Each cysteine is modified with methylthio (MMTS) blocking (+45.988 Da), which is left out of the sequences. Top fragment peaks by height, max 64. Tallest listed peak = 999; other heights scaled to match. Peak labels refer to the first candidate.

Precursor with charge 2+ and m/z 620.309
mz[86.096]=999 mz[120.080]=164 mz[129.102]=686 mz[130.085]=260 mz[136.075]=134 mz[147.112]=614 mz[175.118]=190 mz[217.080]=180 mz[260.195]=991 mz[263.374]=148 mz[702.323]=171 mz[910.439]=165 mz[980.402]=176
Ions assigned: 147.112 y1, 260.195 y2, 910.439 y7, 217.080 b2, 702.323 b6, 980.402 b8, 129.102 y1-H2O, 130.085 y1-NH3, 86.096 imm. L/I, 136.075 imm. Y
ID: TDLDKEYDIK, 0.99
Modifications: none; Elemental formula: C54H86N12O21; Calculated mass: 1238.6030 Da; Bonds covered: 5 of 9; From protein: Nucleolar complex protein 14 (NOP14, Q99207); Protein positions: 264-273; Organism: Saccharomyces cerevisiae; Precursor neutral mass: 1238.603 Da; Residues the ladder does not order: T1-D2, D4-E6, Y7-D8

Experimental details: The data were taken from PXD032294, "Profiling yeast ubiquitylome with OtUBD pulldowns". Material from Saccharomyces cerevisiae was analysed. Experimental condition: material: whole cell lysate, affinity pulldown eluate; medium: YPD; time: mid-exponential phase. Proteolytic enzyme: trypsin. The data come from Q Exactive.